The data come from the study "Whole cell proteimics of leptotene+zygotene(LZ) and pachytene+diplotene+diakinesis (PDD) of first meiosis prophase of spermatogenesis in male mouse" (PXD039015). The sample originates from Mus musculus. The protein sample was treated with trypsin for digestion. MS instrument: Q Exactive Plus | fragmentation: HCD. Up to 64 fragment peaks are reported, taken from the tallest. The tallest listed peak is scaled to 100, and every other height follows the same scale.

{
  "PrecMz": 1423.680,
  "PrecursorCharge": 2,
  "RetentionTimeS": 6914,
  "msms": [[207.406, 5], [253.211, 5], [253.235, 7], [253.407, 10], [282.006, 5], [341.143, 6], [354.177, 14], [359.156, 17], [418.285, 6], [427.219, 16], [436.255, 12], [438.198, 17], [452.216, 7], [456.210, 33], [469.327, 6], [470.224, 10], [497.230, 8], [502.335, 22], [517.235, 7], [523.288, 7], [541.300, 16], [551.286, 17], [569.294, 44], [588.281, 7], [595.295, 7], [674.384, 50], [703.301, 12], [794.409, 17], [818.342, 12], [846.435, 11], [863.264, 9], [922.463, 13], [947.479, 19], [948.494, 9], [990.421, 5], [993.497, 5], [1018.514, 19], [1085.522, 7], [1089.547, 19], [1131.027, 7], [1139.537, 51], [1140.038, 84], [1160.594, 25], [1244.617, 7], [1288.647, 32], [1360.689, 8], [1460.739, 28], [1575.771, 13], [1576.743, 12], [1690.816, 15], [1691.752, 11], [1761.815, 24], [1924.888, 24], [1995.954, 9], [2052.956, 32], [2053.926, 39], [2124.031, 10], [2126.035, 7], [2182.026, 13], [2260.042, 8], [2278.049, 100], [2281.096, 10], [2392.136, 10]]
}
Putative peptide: VGDSPIPGAGAYADDTAGAAAATGDGDTLLR
Confidence: near certain
Could also be: none
Mods: none | Share of listed intensity explained: 74% | Bonds covered: 18 of 30 | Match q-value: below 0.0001 | From protein: N(4)-(beta-N-acetylglucosaminyl)-L-asparaginase (Aga, Q64191)
Fragment matches:
341.14	b4-H2O+
354.18	internal PGAGA
359.16	b4+
436.26	internal PIPGA
438.20	b5-H2O+
456.21	b5+
502.34	y4+
541.30	a6+
551.29	b6-H2O+
569.29	b6+
674.38	y6+
794.41	b9+
846.44	y8+
922.46	b11+
947.48	y9+
1018.51	y10+
1085.52	b12+
1089.55	y11+
1131.03	y25-NH3++
1139.54	y25++
1140.04	y25++ 13C
1160.59	y12+
1244.62	y27++
1288.65	y14+
1460.74	y16+
1575.77	y17+
1690.82	y18+
1761.82	y19+
1924.89	y20+
1995.95	y21+
2052.96	y22+
2260.04	y25-H2O+
2278.05	y25+